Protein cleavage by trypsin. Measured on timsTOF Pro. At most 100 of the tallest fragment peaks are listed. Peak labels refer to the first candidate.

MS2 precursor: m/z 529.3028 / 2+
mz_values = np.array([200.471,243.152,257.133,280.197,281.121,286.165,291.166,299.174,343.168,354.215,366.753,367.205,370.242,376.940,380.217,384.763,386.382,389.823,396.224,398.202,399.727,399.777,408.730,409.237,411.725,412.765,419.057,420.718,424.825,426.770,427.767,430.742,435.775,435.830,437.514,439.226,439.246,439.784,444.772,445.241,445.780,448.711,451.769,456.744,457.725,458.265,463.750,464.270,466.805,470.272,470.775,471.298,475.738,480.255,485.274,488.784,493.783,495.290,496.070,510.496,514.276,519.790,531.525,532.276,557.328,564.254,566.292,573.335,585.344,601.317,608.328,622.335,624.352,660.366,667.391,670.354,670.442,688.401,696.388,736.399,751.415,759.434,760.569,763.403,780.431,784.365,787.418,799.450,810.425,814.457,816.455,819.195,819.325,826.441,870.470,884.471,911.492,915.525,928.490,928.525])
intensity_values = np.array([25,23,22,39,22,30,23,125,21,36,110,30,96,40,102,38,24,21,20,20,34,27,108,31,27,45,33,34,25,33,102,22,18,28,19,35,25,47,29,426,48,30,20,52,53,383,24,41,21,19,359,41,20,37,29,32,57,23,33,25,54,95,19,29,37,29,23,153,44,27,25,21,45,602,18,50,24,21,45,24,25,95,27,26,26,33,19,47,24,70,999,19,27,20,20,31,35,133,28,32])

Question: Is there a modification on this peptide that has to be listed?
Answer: No modification to report.

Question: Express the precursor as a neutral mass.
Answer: 1056.591 Da, obtained as 2 × (m/z − 1.00728).

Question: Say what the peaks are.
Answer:
ion	m/z
y3	291.166
y5	445.241
y6	573.335
y7	660.366
y8	759.434
y8^2	380.217
y9	816.455
y9^2	408.730
y10	915.525
y10^2	458.265
y11^2	493.783
b4	299.174
b6	485.274
b11	911.492
y9-H2O^2	399.727

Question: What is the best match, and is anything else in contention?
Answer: AAVGVSKPGSGK
Posterior probability: 99%

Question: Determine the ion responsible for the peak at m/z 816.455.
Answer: The peak at m/z 816.455 is y9: the last 9 residues (GVSKPGSGK), charge 1+.